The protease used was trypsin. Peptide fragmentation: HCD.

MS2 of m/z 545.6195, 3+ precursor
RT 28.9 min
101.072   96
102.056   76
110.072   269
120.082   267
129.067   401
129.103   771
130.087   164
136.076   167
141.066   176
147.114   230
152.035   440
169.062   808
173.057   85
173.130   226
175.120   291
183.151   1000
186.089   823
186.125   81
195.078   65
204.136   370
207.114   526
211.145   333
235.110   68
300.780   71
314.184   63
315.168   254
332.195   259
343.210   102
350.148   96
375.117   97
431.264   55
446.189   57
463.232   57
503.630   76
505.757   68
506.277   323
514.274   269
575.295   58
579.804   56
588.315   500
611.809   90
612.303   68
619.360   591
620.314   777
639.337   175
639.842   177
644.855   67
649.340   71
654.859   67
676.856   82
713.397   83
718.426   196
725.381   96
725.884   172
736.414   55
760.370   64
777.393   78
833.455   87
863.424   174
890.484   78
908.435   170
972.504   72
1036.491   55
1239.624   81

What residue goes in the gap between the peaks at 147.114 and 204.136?
The interval measures 57.022 and matches glycine (G), residue mass 57.021.

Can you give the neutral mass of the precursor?
1633.837 Da, calculated as (m/z − 1.00728) × 3.

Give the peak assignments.
147.114 is y1 +K | 204.136 is y2 +G | 332.195 is y3 +Q | 431.264 is y4 +V | 649.340 is y6 +M[Oxidation]A | 777.393 is y7 +Q | 890.484 is y8 +L | 514.274 is y9^2 +H | 1239.624 is y11 +PD | 620.314 is y11^2 | 676.856 is y12^2 +L | 725.381 is y13^2 +P | 186.089 is b2 +GQ | 129.103 is y1-18 | 130.087 is y1-17 | 186.125 is y2-18 | 314.184 is y3-18 | 315.168 is y3-17 | 713.397 is y7-64 | 760.370 is y7-17 | 505.757 is y9-17^2 | 588.315 is y11-64^2 | 644.855 is y12-64^2 | 169.062 is b2-17 | 350.148 is int. PDH | 463.232 is int. LPDH | 101.072 is Q immonium | 110.072 is H immonium

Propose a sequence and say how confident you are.
GQPLPDHLQM[Oxidation]AVQGK, very high

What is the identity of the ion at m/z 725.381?
At m/z 725.381 the ion is y13^2, which denotes the last 13 residues (PLPDHLQMAVQGK), charge 2+.